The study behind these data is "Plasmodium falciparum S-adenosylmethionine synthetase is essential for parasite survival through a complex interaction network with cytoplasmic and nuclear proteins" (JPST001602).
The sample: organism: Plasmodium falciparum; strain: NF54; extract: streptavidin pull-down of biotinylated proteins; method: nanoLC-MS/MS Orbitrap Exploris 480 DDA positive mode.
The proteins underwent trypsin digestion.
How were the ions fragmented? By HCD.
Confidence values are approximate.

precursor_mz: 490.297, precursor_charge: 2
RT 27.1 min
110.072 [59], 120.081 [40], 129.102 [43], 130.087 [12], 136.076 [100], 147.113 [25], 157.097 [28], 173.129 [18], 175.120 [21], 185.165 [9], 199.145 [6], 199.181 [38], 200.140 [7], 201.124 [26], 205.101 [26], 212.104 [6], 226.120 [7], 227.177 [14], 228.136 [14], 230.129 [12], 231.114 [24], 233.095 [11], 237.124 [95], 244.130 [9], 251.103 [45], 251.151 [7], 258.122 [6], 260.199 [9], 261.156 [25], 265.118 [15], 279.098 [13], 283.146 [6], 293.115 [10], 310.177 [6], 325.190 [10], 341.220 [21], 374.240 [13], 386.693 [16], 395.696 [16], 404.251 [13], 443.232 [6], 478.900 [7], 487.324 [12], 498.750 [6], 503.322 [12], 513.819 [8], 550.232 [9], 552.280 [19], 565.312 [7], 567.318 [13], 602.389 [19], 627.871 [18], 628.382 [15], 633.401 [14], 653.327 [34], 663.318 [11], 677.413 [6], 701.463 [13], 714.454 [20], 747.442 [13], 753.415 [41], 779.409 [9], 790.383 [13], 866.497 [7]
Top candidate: IISVYGSIK (very high, 99%)
PTMs: none | Theoretical neutral mass: 978.5750 Da | Intensity explained: 26% | Neutral mass: 978.579 Da
Peak assignments:
110.072 [59] ?, 120.081 [40] ?, 129.102 [43] y1-18, 130.087 [12] y1-17, 136.076 [100] Y immonium, 147.113 [25] y1, 157.097 [28] ?, 173.129 [18] ?, 175.120 [21] ?, 185.165 [9] ?, 199.145 [6] ?, 199.181 [38] a2, 200.140 [7] ?, 201.124 [26] ?, 205.101 [26] ?, 212.104 [6] ?, 226.120 [7] ?, 227.177 [14] b2, 228.136 [14] ?, 230.129 [12] ?, 231.114 [24] ?, 233.095 [11] ?, 237.124 [95] ?, 244.130 [9] ?, 251.103 [45] ?, 251.151 [7] ?, 258.122 [6] ?, 260.199 [9] y2, 261.156 [25] ?, 265.118 [15] ?, 279.098 [13] ?, 283.146 [6] ?, 293.115 [10] ?, 310.177 [6] ?, 325.190 [10] ?, 341.220 [21] ?, 374.240 [13] ?, 386.693 [16] ?, 395.696 [16] ?, 404.251 [13] y4, 443.232 [6] ?, 478.900 [7] ?, 487.324 [12] ?, 498.750 [6] ?, 503.322 [12] ?, 513.819 [8] ?, 550.232 [9] ?, 552.280 [19] ?, 565.312 [7] ?, 567.318 [13] y5, 602.389 [19] ?, 627.871 [18] ?, 628.382 [15] ?, 633.401 [14] ?, 653.327 [34] ?, 663.318 [11] ?, 677.413 [6] ?, 701.463 [13] ?, 714.454 [20] ?, 747.442 [13] ?, 753.415 [41] y7, 779.409 [9] ?, 790.383 [13] ?, 866.497 [7] y8